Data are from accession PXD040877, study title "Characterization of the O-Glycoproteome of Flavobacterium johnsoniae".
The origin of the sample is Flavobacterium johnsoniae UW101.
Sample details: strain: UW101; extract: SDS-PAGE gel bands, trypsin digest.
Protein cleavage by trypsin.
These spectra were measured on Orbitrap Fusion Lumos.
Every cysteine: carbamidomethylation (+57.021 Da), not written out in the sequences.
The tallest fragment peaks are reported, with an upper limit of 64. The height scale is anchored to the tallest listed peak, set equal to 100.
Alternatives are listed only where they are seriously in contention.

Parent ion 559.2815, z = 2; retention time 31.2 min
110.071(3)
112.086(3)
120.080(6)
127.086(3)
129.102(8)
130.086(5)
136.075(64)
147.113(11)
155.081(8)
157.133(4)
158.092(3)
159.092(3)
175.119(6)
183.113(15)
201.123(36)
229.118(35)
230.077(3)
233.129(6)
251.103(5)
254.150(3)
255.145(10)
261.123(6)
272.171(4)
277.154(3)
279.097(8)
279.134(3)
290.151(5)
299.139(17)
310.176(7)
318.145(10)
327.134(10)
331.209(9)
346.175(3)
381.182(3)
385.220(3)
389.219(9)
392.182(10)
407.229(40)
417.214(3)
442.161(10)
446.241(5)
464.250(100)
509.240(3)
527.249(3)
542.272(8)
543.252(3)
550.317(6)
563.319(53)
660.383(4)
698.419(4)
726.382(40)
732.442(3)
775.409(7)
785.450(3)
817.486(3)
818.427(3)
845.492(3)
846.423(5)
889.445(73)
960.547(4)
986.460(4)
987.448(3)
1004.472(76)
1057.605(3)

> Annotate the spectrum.
ion	m/z
GP-CO internal	127.086
y1-H2O	129.102
y1-NH3	130.086
imm. Y	136.075
y1	147.113
GP internal	155.081
a2	201.123
b2	229.118
PY-CO internal	233.129
DY-CO internal	251.103
VGP internal	254.150
PY internal	261.123
DY internal	279.097
YY-CO internal	299.139
y2	310.176
GPY internal	318.145
YY internal	327.134
y3-H2O	389.219
b3	392.182
y3	407.229
YVGP internal	417.214
DYY internal	442.161
y4-H2O	446.241
y4	464.250
y5	563.319
y6	726.382
y7	889.445
y8-H2O	986.460
y8-NH3	987.448
y8	1004.472

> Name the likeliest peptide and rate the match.
#1 IDYYVGPYK (prob. 99%)

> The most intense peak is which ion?
The ion observed at m/z 464.250 is y4. It represents the last 4 residues (GPYK), charge 1+.

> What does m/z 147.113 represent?
The m/z 147.113 peak is y1, meaning the last residue (K), charge 1+.

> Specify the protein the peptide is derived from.
Hypothetical lipoprotein (Fjoh_0263, A5FNB9), residues 127 to 135.